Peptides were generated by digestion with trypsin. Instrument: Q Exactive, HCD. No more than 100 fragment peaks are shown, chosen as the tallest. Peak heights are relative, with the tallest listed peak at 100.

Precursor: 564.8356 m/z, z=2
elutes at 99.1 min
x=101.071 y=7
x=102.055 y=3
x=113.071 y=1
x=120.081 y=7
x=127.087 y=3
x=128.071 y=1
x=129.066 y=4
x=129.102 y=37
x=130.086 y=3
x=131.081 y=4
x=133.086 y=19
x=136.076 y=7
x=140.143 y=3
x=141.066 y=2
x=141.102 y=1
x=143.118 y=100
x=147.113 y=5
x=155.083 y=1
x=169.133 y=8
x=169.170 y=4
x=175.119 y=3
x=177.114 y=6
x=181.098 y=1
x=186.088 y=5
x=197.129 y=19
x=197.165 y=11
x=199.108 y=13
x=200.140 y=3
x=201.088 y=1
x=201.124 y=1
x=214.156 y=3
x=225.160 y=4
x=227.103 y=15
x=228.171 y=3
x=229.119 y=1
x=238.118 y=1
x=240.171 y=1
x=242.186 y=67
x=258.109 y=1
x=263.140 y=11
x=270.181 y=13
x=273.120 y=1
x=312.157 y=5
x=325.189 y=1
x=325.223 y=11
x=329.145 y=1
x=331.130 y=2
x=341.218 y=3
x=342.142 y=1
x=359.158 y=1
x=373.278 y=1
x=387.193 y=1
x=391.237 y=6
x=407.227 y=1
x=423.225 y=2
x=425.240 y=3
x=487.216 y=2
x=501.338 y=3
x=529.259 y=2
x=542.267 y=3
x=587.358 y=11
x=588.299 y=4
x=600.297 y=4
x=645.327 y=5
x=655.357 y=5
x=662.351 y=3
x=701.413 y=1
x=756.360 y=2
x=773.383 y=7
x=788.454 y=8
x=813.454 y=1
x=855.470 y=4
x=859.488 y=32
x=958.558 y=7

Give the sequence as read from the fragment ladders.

The precursor ion at m/z 564.8356 carries charge 2+, so its neutral mass is 1127.657 Da.

Start at 19.018 (water plus a proton) and follow the y series from the C-terminus:
y1 147.113: +128.095 = K
y3 373.278: +226.165 = tentatively L/I + L/I
y4 501.338: +128.060 = Q
y6 701.413: +200.075 = a gap that may be A + E (this step gives no order)
y7 788.454: +87.041 = S
y8 859.488: +71.034 = A
y9 958.558: +99.070 = V
The whole peptide (MH+) lies 170.11 above the last y ion, matching L/I with the terminal +57.02

b ions read from the N-terminal end; the starting point is a proton (1.007):
b2 270.181: +269.174 = a gap that may be L/I + R (this step gives no order)
b3 341.218: +71.037 = A

What the steps support is [Carbamidomethyl]-LVAS[200.075]Q[226.165]K; they leave the rest open. Mass does not tell L from I, so L stands for either.

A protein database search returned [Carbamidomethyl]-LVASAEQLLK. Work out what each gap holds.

AE accounts for the 200.075 gap (calc. 200.080).
LL accounts for the 226.165 gap (calc. 226.168).
The whole peptide comes to 1127.655 Da, against 1127.657 measured.

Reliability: probable
Fragment assignments: y1 at 147.113, y3 at 373.278, y4 at 501.338, y6 at 701.413, y7 at 788.454, y8 at 859.488, y9 at 958.558, b2 at 270.181, b3 at 341.218, y1-H2O at 129.102, y1-NH3 at 130.086, a1 at 143.118, a2 at 242.186, internal AE at 201.088, internal EQ at 258.109, internal AEQ at 329.145, internal ASAE at 359.158, Q immonium at 101.071, E immonium at 102.055